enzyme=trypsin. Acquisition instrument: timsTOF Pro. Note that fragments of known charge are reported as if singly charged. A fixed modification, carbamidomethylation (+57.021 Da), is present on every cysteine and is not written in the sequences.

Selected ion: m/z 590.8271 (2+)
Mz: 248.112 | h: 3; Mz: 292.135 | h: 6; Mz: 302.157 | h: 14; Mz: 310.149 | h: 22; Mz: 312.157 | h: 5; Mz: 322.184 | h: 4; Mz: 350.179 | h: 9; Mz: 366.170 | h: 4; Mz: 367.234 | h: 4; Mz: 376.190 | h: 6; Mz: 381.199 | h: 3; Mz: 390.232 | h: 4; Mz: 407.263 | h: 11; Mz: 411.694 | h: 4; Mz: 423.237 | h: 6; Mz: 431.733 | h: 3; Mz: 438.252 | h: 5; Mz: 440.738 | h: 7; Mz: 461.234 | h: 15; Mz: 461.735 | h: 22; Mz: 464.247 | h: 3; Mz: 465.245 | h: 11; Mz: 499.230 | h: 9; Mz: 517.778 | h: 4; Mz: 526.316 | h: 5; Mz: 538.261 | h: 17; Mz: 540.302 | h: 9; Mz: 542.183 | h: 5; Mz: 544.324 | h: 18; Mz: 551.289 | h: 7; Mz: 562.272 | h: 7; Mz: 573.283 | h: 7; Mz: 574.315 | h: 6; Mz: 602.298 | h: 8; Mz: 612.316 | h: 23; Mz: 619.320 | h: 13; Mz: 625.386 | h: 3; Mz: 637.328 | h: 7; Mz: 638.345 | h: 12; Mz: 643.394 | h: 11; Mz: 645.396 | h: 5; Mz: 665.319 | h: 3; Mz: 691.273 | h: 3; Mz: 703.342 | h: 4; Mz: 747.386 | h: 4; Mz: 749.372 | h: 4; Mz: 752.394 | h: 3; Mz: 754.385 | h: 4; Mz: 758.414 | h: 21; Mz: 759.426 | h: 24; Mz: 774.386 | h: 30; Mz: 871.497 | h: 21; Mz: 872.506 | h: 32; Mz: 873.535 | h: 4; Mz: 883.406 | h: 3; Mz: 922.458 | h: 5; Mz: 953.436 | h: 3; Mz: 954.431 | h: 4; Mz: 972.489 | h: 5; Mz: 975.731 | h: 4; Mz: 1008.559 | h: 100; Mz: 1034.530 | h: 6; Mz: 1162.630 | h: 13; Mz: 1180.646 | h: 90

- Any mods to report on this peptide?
  The answer is no.

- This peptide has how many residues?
  It contains 10 residues.

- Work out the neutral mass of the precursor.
  It is 1179.640 Da, since (m/z − 1.00728) × 2 gives that value.

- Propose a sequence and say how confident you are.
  {"TAHIDVHFLK": "high, 99%"}

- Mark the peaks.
  292.135 = b3-H2O; 310.149 = b3; 322.184 = internal-AHI; 390.232 = y3-NH3; 407.263 = y3; 423.237 = b4; 461.234 = b8++; 465.245 = internal-HIDV; 499.230 = internal-DVHF; 517.778 = b9++; 526.316 = y4-H2O; 538.261 = b5; 540.302 = y9++; 544.324 = y4; 619.320 = b6-H2O; 637.328 = b6; 643.394 = y5; 758.414 = y6; 774.386 = b7; 871.497 = y7; 1008.559 = y8; 1034.530 = b9; 1180.646 = precursor